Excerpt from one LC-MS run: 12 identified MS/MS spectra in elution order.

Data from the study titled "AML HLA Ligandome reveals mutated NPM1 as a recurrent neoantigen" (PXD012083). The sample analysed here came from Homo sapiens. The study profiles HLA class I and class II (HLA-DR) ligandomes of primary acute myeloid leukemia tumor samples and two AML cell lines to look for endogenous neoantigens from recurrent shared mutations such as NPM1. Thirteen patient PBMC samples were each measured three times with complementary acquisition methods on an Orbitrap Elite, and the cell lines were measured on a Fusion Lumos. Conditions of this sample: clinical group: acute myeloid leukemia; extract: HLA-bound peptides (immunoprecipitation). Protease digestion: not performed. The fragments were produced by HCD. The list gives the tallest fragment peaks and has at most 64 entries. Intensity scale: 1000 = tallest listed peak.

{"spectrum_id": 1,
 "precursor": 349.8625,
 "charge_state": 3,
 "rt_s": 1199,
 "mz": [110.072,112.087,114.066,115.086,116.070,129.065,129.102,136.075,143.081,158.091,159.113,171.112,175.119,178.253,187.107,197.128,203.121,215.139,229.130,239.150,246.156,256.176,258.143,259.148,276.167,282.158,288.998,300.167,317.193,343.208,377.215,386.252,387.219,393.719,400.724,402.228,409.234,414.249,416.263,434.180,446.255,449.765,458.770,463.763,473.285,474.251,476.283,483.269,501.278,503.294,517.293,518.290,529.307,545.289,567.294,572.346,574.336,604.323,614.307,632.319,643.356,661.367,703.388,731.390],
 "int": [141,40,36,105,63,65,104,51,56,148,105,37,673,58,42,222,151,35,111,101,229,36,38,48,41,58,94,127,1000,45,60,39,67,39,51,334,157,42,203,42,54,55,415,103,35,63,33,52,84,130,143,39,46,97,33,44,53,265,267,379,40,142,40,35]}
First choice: RVAAM(ox)SVAAR [probable, 95%]
Fragment ions: y1 (175.12); y2 (246.16); y3 (317.19); y4 (416.26); y5 (503.29); b2 (256.18); b5 (545.29); b6 (632.32); b7 (731.39); y1-NH3 (158.09); y2-NH3 (229.13); y3-NH3 (300.17); b2-NH3 (239.15); b6-H2O (614.31); a5 (517.29); a6 (604.32); a7 (703.39); int AA-CO (115.09); int AA (143.08); int SV-CO (159.11); int VA (171.11); int SV (187.11); int SVA (258.14); immonium R-NH3 (112.09)

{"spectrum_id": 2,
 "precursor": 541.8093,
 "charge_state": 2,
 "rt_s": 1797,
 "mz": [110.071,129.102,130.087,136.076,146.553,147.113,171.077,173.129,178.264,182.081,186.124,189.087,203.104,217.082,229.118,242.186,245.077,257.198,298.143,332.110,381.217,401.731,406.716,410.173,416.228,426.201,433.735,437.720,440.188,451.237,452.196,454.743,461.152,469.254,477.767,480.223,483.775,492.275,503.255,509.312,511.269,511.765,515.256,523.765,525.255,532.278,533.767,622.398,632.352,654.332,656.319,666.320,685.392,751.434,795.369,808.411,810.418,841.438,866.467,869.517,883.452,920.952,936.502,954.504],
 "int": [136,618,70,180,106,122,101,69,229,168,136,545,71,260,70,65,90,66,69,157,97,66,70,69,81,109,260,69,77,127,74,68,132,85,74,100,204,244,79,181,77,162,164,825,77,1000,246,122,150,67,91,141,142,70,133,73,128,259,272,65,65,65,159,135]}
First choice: KLWSVHGQK [probable, 90%]
Fragment ions: y1 (147.11); y4 (469.25); y7 (841.44); y8 (954.50); y8++ (477.77); b2 (242.19); b6 (751.43); b8 (936.50); y1-H2O (129.10); y1-NH3 (130.09); immonium H (110.07)

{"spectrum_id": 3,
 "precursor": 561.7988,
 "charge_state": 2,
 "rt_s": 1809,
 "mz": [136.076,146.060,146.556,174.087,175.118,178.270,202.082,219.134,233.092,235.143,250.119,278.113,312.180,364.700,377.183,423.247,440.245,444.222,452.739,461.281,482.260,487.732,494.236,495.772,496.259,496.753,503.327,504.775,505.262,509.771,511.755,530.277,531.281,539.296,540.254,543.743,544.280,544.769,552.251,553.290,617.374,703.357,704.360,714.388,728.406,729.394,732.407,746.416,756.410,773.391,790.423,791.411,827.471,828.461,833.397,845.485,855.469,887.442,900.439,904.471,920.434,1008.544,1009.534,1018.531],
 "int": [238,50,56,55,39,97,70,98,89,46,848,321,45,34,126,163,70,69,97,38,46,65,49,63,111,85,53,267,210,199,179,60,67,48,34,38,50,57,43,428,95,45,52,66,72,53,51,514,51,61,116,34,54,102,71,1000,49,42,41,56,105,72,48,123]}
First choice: NYVERKNSL [secure, 99%]
Fragment ions: y2 (219.13); y5 (617.37); y6 (746.42); y7 (845.49); y7++ (423.25); y8 (1008.54); y8++ (504.78); b2 (278.11); b3 (377.18); b6 (790.42); b7 (904.47); b7++ (452.74); b8++ (496.26); y6-H2O (728.41); y6-NH3 (729.39); y7-H2O (827.47); y7-NH3 (828.46); y8-H2O++ (495.77); b6-NH3 (773.39); b7-NH3 (887.44); b7-NH3++ (444.22); b8-NH3++ (487.73); a2 (250.12); precursor-NH3++ (553.29); int NS-CO (174.09); int NS (202.08); immonium Y (136.08)

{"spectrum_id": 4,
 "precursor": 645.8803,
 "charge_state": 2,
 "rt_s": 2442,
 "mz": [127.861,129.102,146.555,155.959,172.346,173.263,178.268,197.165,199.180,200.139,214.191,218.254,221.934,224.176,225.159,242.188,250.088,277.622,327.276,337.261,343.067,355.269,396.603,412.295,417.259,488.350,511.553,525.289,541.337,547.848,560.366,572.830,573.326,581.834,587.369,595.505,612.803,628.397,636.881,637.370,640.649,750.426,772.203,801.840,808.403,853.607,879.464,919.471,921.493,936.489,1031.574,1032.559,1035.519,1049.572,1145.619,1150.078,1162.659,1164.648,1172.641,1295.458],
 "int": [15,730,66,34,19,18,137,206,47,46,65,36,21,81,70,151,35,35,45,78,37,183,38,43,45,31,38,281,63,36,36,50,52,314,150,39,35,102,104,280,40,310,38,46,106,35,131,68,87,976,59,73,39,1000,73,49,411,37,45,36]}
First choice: KLIGEYGLRNK [secure, 99%]
Fragment ions: y3 (417.26); y5 (587.37); y6 (750.43); y7 (879.46); y8 (936.49); y9 (1049.57); y9++ (525.29); y10 (1162.66); y10++ (581.83); b2 (242.19); b3 (355.27); b4 (412.30); b5 (541.34); b10++ (572.83); y1-H2O (129.10); y8-NH3 (919.47); y9-H2O (1031.57); y9-NH3 (1032.56); y10-NH3 (1145.62); y10-NH3++ (573.33); b2-H2O (224.18); b2-NH3 (225.16); b3-H2O (337.26); a2 (214.19); a3 (327.28); precursor-H2O++ (636.88); precursor-NH3++ (637.37)

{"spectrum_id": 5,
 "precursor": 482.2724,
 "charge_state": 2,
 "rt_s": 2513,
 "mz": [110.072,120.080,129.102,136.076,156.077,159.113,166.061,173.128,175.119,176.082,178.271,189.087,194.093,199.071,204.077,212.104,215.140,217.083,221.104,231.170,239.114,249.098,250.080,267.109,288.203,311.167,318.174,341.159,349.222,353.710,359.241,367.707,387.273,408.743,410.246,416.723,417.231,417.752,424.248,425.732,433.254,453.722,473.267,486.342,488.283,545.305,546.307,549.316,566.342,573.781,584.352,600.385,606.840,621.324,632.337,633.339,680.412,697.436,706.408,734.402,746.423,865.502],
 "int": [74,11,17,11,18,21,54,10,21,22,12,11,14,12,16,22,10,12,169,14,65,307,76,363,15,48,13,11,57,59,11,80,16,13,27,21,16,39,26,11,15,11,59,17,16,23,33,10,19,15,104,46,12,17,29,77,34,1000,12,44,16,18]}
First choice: EHPNVVRL [secure, 99%]
Fragment ions: y2 (288.20); y3 (387.27); y4 (486.34); y5 (600.39); y6 (697.44); y6++ (349.22); y7++ (417.75); b2 (267.11); b7++ (416.72); y6-NH3 (680.41); b2-H2O (249.10); a2 (239.11); precursor-H2O++ (473.27); int PN (212.10); int PNVVR (566.34); immonium H (110.07)

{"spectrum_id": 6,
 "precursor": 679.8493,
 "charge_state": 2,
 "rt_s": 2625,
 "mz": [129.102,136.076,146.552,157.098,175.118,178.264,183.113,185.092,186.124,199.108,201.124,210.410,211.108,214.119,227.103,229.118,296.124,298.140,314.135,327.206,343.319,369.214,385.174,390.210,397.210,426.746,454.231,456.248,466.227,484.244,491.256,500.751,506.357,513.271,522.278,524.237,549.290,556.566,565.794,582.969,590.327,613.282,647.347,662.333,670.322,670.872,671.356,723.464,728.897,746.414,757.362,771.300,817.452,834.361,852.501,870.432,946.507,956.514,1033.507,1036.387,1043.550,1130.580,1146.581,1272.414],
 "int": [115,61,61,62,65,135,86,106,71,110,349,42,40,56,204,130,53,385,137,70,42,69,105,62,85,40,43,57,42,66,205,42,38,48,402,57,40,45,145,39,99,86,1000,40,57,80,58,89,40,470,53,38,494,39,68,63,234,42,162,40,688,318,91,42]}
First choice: EVSPEAVGVTSQR [secure, 99%]
Fragment ions: y1 (175.12); y3 (390.21); y4 (491.26); y5 (590.33); y6 (647.35); y7 (746.41); y8 (817.45); y10 (1043.55); y10++ (522.28); y11 (1130.58); y11++ (565.79); b2 (229.12); b6 (613.28); y10-H2O++ (513.27); b2-H2O (211.11); b3-H2O (298.14); b5-H2O (524.24); a2 (201.12); int VG-CO (129.10); int VG (157.10); int SP (185.09); int PE-CO (199.11); int PE (227.10); int SPE-H2O (296.12); int SPE (314.14); int SPEA (385.17); int PEAV (397.21); int PEAVG (454.23)

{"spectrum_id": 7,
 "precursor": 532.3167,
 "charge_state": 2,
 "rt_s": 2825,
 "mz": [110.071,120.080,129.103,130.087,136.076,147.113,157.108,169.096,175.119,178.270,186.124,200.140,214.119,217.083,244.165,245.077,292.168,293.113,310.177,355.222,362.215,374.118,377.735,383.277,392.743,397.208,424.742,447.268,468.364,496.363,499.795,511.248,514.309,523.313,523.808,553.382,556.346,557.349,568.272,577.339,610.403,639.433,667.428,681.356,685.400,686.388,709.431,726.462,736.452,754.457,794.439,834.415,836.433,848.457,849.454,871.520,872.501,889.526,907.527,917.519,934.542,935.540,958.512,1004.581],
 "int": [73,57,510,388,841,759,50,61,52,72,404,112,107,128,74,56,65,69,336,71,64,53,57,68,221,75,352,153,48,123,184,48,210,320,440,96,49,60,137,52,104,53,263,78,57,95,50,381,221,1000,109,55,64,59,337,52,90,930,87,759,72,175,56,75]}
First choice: RLLLGGGSYK [secure, 99%]
Fragment ions: y1 (147.11); y2 (310.18); y3 (397.21); y5 (511.25); y6 (568.27); y7 (681.36); y8 (794.44); y9 (907.53); b3 (383.28); b4 (496.36); b5 (553.38); b6 (610.40); b7 (667.43); b8 (754.46); b8++ (377.74); b9 (917.52); y1-H2O (129.10); y1-NH3 (130.09); y2-H2O (292.17); b8-H2O (736.45); a4 (468.36); a7 (639.43); a8 (726.46); a9 (889.53); precursor-H2O++ (523.31); precursor-NH3++ (523.81); immonium Y (136.08)

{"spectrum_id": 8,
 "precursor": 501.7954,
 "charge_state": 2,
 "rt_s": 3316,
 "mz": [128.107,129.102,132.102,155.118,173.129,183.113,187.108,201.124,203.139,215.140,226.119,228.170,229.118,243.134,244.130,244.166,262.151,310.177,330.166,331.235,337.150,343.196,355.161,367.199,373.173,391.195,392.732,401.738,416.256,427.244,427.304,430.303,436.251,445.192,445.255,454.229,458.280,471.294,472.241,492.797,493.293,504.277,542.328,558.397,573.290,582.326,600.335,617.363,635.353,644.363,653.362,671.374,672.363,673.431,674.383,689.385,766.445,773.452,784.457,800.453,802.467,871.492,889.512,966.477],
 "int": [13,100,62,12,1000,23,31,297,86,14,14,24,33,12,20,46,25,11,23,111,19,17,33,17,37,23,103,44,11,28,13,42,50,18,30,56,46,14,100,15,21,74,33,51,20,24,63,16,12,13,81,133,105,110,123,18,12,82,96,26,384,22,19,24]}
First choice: SIEDKVKAL [secure, 99%]
Fragment ions: y1 (132.10); y2 (203.14); y3 (331.24); y4 (430.30); y5 (558.40); y6 (673.43); y7 (802.47); y7++ (401.74); y8++ (458.28); b2 (201.12); b3 (330.17); b4 (445.19); b5 (573.29); b6 (672.36); b7 (800.45); b8 (871.49); b8++ (436.25); y7-H2O (784.46); y7-H2O++ (392.73); b2-H2O (183.11); b8-H2O++ (427.24); a2 (173.13); a6 (644.36); int IE-CO (215.14); int KV (228.17); int IE (243.13); int DK (244.13); int DKV (343.20); int EDK-H2O (355.16); int EDK (373.17); int KVKA (427.30); int DKVK (471.29); int EDKV (472.24)
Probably co-isolated: EVVGIIESR, charge 2, m/z 501.28; its peaks: b2 (229.12); y2 (262.15); y3 (391.20); y4 (504.28); y5 (617.36); y6 (674.38); y7 (773.45)

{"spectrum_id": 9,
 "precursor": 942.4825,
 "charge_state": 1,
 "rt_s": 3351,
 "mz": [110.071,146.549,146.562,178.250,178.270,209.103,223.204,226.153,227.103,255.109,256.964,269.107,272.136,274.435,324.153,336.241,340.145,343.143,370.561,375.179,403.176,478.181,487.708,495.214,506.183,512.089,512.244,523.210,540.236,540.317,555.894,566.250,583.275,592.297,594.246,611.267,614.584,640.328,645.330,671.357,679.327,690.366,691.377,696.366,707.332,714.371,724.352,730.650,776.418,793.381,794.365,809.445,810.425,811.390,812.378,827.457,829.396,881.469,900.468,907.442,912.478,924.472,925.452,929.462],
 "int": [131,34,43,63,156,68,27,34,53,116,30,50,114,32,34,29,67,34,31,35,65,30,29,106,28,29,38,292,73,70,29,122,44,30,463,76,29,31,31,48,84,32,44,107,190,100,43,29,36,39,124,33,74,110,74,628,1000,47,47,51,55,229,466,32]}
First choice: DRMHALSL [secure, 99%]
Fragment ions: y5 (540.32); y6 (671.36); y7 (827.46); b2 (272.14); b3 (403.18); b4 (540.24); b5 (611.27); b6 (724.35); b7 (811.39); y7-H2O (809.45); y7-NH3 (810.43); b4-NH3 (523.21); b5-NH3 (594.25); b6-NH3 (707.33); b7-H2O (793.38); b7-NH3 (794.37); a3 (375.18); a4 (512.24); a5 (583.28); a6 (696.37); precursor-H2O (924.47); precursor-NH3 (925.45); int HA (209.10); int MH (269.11); int MHA (340.15); immonium H (110.07)

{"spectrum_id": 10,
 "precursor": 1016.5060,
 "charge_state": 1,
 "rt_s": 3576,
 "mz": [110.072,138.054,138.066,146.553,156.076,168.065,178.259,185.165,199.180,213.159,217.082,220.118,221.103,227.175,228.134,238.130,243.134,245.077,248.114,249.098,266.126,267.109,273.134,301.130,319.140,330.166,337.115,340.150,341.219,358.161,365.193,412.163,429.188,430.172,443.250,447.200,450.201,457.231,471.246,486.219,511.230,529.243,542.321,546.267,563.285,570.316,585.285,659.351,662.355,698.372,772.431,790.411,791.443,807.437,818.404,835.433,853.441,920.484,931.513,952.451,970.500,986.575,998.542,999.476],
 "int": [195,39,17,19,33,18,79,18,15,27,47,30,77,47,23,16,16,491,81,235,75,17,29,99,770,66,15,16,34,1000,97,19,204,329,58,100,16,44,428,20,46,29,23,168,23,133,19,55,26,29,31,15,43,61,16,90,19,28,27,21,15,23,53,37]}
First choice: DELIVQHY [secure, 99%]
Fragment ions: y2 (319.14); y3 (447.20); y4 (546.27); y5 (659.35); y6 (772.43); b2 (245.08); b3 (358.16); b4 (471.25); b5 (570.32); b6 (698.37); b7 (835.43); y2-H2O (301.13); y3-H2O (429.19); y4-NH3 (529.24); b7-NH3 (818.40); a2 (217.08); a3 (330.17); a4 (443.25); a5 (542.32); a7 (807.44); precursor-NH3 (999.48); int IV-CO (185.17); int LI-CO (199.18); int IV (213.16); int LI (227.18); int VQ (228.13); int QH-CO (238.13); int EL (243.13); int QH (266.13); int IVQ (341.22); int VQH (365.19); immonium H (110.07)

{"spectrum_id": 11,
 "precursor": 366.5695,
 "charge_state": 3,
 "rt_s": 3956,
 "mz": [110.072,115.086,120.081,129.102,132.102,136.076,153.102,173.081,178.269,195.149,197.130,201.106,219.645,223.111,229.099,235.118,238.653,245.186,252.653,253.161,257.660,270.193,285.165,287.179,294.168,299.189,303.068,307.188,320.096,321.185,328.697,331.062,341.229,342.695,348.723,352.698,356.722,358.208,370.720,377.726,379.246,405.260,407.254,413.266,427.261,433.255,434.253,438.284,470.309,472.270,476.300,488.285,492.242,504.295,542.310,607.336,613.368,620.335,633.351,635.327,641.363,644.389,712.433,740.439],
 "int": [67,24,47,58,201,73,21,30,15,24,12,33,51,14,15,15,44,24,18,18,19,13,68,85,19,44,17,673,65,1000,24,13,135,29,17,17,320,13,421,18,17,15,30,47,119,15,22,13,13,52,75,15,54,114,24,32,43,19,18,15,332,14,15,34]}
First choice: HRLPHVLLL [secure, 99%]
Fragment ions: y1 (132.10); y2 (245.19); b2 (294.17); b3 (407.25); b4++ (252.65); b5 (641.36); b5++ (321.19); b6 (740.44); b6++ (370.72); b7++ (427.26); a5 (613.37); a6 (712.43); int PH (235.12); int RL (270.19); immonium H (110.07)

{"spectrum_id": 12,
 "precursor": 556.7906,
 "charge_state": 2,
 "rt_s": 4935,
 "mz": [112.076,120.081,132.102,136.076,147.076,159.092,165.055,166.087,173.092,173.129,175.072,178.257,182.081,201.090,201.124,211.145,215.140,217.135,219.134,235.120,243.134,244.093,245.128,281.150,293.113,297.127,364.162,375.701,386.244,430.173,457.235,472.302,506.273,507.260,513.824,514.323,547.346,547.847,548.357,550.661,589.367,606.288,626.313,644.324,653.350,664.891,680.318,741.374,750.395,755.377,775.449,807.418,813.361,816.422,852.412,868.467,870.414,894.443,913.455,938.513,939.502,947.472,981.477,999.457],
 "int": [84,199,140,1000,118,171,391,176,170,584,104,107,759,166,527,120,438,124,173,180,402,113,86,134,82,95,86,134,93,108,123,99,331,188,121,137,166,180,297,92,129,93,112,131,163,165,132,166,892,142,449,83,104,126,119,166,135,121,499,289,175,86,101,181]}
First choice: SSYWRITSI [secure, 99%]
Fragment ions: y1 (132.10); y2 (219.13); y5 (589.37); y6 (775.45); y7 (938.51); b2 (175.07); b5 (680.32); b7 (894.44); b8 (981.48); y2-H2O (201.12); a2 (147.08); immonium Y (136.08); immonium W (159.09)